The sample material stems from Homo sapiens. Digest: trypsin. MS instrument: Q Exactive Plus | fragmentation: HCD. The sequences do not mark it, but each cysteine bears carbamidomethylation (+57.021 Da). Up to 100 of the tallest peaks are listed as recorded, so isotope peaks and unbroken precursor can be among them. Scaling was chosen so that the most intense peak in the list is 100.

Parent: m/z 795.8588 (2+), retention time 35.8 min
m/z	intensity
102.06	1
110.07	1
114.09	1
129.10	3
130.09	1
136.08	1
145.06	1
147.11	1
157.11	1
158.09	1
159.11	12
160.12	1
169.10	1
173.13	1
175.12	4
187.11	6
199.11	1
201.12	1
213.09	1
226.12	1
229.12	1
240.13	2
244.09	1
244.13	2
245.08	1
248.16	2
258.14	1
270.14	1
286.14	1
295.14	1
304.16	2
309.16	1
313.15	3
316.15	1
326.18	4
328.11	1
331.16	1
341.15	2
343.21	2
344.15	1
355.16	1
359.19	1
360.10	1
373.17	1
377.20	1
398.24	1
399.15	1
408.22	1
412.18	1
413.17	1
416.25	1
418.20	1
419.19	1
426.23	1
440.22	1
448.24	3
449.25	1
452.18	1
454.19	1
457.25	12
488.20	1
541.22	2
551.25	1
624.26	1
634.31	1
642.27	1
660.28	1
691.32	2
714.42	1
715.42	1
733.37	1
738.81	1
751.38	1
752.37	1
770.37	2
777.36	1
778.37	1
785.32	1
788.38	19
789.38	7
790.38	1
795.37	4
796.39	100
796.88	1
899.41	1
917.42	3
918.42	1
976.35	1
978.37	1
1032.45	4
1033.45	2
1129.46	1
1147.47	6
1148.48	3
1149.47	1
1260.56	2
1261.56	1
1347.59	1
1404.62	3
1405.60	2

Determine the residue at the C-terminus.
Lysine (K).

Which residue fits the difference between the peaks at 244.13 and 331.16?
The distance between the peaks is 87.03, which fits the residue mass of serine (S), 87.03.

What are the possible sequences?
SVGSLDDEPGGEAETK (very high, 99%)

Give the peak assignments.
102.06 → E immonium
129.10 → y1-H2O+
130.09 → y1-NH3+
145.06 → internal GS
147.11 → y1+
159.11 → a2+
160.12 → a2+ iso1
169.10 → b2-H2O+
173.13 → internal SL-CO
187.11 → b2+
201.12 → internal SL
226.12 → b3-H2O+
229.12 → internal LD
240.13 → internal GSL-H2O
244.09 → internal GGE
244.13 → b3+
245.08 → internal DE
248.16 → y2+
258.14 → internal GSL
313.15 → b4-H2O+
316.15 → internal SLD
331.16 → b4+
341.15 → internal EPGG
344.15 → internal LDD
359.19 → y3-H2O+
360.10 → internal DDE
373.17 → internal GSLD
377.20 → y3+
399.15 → internal DEPG
412.18 → internal PGGEA
426.23 → b5-H2O+
448.24 → y4+
449.25 → y4+ iso1
541.22 → internal PGGEAE
634.31 → y6+
691.32 → y7+
770.37 → y8-H2O+
785.32 → b8-H2O+
788.38 → y8+
789.38 → y8+ iso1
790.38 → y8+ iso2
899.41 → y9-H2O+
917.42 → y9+
918.42 → y9+ iso1
1032.45 → y10+
1033.45 → y10+ iso1
1129.46 → y11-H2O+
1147.47 → y11+
1148.48 → y11+ iso1
1260.56 → y12+
1261.56 → y12+ iso1
1347.59 → y13+
1404.62 → y14+

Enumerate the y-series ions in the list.
y1, y2, y3, y4, y6, y7, y8, y9, y10, y11, y12, y13 and y14.

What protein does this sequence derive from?
Elongation factor Ts, mitochondrial (TSFM, P43897), residues 267 to 282.